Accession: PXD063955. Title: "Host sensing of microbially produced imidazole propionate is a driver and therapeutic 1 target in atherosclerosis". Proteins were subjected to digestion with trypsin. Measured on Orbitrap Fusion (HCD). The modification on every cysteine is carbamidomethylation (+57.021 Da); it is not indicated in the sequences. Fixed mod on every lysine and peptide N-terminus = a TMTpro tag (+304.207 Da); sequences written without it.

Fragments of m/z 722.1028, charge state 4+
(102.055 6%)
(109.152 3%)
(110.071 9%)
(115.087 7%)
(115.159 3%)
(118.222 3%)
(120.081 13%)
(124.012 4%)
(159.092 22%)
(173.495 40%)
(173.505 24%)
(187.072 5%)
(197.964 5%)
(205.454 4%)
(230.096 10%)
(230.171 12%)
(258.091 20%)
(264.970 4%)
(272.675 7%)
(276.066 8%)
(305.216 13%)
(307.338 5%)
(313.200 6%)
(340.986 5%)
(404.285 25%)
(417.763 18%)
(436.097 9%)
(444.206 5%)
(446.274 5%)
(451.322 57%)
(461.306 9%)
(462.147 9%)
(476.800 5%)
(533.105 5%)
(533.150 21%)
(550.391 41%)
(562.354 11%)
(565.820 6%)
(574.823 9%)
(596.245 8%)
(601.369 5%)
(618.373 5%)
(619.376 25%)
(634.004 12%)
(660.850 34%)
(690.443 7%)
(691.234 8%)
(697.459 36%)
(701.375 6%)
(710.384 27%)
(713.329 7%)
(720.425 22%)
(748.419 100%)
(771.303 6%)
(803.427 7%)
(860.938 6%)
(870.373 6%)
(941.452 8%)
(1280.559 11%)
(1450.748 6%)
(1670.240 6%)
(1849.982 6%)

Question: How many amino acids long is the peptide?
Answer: It has 21 residues.

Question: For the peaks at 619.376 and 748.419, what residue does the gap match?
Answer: The two peaks differ by 129.043; this matches glutamate (E), residue mass 129.043.

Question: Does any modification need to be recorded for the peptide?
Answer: No, there is none to report.

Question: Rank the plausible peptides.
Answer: VGTGEPCCDWVGDEGAGHFVK - confident, 99%

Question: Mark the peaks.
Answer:
E immonium 102.055
H immonium 110.071
F immonium 120.081
W immonium 159.092
int GE 187.072
int PC-CO 230.096
int PC 258.091
int CD 276.066
whole tag 305.216
b1 404.285
y4^2 417.763
int CCD 436.097
y5^2 446.274
y1 451.322
b2 461.306
int CDW 462.147
int PCCD 533.150
y2 550.391
b3 562.354
y8-H2O^2 565.820
y8^2 574.823
b4-H2O 601.369
b4 619.376
y10^2 660.850
y3 697.459
y11-H2O^2 701.375
y11^2 710.384
y16^3 713.329
a5 720.425
b5 748.419
y12^2 803.427
y13^2 860.938
b9 1280.559

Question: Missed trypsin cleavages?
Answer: Missed sites: 0.

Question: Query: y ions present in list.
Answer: y1, y2, y3, y4, y5, y8, y10, y11, y12, y13 and y16.

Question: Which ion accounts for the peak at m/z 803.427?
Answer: The signal at m/z 803.427 is annotated y12^2: the last 12 residues (WVGDEGAGHFVK), charge 2+.